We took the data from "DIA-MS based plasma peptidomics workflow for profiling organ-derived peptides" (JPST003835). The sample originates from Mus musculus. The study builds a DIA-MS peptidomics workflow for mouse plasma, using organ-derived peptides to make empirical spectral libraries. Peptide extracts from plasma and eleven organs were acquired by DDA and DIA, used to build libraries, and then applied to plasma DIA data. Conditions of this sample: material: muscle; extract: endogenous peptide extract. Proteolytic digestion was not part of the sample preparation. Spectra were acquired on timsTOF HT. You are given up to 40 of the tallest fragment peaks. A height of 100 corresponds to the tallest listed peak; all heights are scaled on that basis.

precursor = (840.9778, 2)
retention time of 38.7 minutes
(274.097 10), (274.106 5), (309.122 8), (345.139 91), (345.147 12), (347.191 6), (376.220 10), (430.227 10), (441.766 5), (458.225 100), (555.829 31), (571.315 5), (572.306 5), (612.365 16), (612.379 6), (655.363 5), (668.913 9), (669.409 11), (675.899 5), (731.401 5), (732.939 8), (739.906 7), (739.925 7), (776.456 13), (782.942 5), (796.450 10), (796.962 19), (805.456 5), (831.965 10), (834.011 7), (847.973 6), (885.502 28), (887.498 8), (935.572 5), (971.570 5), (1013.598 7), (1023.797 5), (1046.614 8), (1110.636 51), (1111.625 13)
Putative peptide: [+42.0106]-SSGALLPKPQMRGLLA, 99%
Elemental formula: C74H129N21O21S
Calculated mass: 1679.9393 Da
Error: +1.1 ppm
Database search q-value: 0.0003
Taxon: Mus musculus
Observed mass: 1679.941 Da
Stretches of unproven order: P9-L14, L15-A16
Peak labels:
m/z 458.225: b5
m/z 345.139: b4
m/z 1110.636: y10
m/z 555.829: y10 2+
m/z 885.502: y8
m/z 612.365: y11 2+
m/z 776.456: y15 2+
m/z 669.409: y12 2+ iso1
m/z 430.227: a5
m/z 796.450: b8
m/z 831.965: p-H2O 2+
m/z 668.913: y12 2+
m/z 732.939: y14 2+
m/z 739.906: b14 2+
m/z 1013.598: y9
m/z 571.315: b6
m/z 731.401: b14-NH3 2+
m/z 274.106: b3